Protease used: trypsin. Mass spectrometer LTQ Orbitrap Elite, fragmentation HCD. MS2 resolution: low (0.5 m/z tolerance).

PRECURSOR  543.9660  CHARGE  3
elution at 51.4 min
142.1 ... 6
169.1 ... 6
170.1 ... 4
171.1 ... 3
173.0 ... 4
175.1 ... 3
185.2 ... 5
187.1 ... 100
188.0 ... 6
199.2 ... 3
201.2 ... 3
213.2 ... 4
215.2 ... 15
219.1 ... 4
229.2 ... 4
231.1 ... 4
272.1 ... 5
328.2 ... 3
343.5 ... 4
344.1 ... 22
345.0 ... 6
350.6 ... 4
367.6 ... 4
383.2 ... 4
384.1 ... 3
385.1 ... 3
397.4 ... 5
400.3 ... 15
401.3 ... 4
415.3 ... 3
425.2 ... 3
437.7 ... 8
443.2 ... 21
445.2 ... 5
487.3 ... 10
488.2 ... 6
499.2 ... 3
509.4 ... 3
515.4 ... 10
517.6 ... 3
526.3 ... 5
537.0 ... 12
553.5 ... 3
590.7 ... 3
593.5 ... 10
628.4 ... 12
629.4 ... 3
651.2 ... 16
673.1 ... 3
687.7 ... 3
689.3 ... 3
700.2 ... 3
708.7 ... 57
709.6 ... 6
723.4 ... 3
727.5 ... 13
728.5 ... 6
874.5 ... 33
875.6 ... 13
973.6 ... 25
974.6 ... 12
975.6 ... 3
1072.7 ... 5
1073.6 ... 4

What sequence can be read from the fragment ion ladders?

A precursor at m/z 543.9660 with charge 3+ means a neutral mass of 1628.876 Da.

The y series goes from the C-terminus, and its starting value is water plus a proton (19.018):
y1 175.1: +156.1 = R
y2 272.1: +97.0 = P
y3 400.3: +128.2 = K/Q
y4 515.4: +115.1 = D
y5 628.4: +113.0 = L/I
y6 727.5: +99.1 = V
y7 874.5: +147.0 = F
y8 973.6: +99.1 = V
y9 1072.7: +99.1 = V
MH+ exceeds the last y ion by 557.2, corresponding to residues left unassigned

The b series is read from the N-terminus and starts from a proton (1.007):
b2 215.2: +214.2 = a gap, perhaps D + V, or L/I + T
b4 445.2: +230.0 = a gap, perhaps D + D, or E + T, or M + V

Joining the ladders at b 445.2 and y 1072.7: 113.0 = L/I

So far the sequence reads <gap 214.2><gap 230.0>LVVFVLD(K/Q)PR, with masses in place of the unread parts. Any L could be I.

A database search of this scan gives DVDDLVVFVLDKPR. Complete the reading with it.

Gap 214.2 -> DV (214.095)
Gap 230.0 -> DD (230.054)
Peptide mass: 1628.877 Da (calculated).

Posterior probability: 99%
Interpreted peaks:
a2 187.1
y12++ 708.7
y7 874.5
y8 973.6
b8-H2O++ 443.2
y11++ 651.2
b2 215.2
y3 400.3
y6 727.5
y7 13C 875.6
y8 13C 974.6
y5 628.4
y9++ 537.0
y4 515.4
y10++ 593.5
y8++ 487.3
y7++ 437.7
y9 1072.7
b4 445.2
y2 272.1
y3 13C 401.3
y9 13C 1073.6
y5 13C 629.4
y1 175.1